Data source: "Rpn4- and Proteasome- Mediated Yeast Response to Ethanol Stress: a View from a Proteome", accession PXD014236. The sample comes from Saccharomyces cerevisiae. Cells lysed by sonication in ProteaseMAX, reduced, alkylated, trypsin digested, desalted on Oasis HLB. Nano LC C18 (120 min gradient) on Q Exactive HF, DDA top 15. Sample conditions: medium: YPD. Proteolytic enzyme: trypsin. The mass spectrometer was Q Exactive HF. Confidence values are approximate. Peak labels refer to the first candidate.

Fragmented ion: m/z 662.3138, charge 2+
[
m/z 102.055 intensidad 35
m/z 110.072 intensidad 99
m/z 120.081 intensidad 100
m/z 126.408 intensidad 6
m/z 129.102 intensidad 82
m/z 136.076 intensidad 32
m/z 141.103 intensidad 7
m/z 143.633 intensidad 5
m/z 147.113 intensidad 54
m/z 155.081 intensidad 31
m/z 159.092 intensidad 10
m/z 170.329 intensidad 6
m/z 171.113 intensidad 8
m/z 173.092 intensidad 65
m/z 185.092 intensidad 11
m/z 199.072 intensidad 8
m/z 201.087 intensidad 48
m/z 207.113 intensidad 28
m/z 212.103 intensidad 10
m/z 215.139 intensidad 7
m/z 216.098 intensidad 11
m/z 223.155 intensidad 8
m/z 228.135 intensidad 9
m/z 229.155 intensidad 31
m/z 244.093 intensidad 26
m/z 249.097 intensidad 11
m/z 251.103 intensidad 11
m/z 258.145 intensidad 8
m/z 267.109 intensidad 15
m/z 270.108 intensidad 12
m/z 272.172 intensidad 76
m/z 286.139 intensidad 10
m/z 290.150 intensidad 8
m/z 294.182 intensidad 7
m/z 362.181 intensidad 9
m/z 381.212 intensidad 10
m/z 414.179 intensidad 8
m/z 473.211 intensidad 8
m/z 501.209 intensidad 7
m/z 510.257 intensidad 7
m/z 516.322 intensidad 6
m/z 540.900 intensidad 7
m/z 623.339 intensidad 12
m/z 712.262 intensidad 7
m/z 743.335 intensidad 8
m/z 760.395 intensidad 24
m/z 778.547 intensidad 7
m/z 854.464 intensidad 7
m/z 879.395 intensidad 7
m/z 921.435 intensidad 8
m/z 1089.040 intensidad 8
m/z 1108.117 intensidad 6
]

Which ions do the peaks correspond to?
147.113 y1 +K, 294.182 y2 +F, 381.212 y3 +S, 510.257 y4 +E, 623.339 y5 +L, 760.395 y6 +H, 201.087 b2 +AE, 129.102 y1-18, 270.108 b3-18, 173.092 a2, 249.097 int EH-18, 267.109 int EH, 414.179 int FEH, 501.209 int SFEH, 102.055 imm. E, 110.072 imm. H, 120.081 imm. F

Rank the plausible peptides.
AESFEHLESFK, almost certain

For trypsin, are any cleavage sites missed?
Zero.

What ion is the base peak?
The annotation at m/z 120.081 is imm. F, which stands for the immonium ion of phenylalanine.

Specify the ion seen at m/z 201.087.
That's b2 at m/z 201.087, in other words the first 2 residues (AE), charge 1+.